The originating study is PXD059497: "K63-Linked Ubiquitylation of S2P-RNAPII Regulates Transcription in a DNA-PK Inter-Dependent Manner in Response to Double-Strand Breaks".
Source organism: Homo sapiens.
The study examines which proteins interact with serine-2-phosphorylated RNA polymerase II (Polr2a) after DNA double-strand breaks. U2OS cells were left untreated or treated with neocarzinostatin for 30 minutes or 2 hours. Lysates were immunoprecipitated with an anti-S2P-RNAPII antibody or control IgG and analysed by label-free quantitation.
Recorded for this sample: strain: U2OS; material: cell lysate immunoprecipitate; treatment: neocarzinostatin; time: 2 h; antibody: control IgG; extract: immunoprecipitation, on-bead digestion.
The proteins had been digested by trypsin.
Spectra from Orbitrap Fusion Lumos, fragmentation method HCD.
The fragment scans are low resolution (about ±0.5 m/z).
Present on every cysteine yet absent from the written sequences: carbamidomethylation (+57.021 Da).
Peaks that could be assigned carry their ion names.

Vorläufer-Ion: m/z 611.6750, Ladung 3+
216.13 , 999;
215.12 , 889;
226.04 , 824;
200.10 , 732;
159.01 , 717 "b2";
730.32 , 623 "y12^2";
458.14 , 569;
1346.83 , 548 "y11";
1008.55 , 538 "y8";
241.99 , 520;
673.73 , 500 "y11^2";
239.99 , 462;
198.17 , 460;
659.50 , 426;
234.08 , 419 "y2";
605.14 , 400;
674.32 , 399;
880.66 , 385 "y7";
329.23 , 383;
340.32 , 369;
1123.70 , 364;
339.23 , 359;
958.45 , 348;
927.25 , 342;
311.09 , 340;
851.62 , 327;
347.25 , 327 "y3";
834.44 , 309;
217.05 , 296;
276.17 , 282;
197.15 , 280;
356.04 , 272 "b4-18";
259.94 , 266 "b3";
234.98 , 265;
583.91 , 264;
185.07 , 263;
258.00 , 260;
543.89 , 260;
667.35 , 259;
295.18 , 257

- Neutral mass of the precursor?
  In daltons, 1832.003, from (m/z − 1.00728) × 3.

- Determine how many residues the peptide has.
  16 residues long.

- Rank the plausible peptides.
  1. SATNLPQLKELYQLSK: confident, 99%

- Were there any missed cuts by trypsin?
  The count is 1, after K9.

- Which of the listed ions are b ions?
  b2 and b3.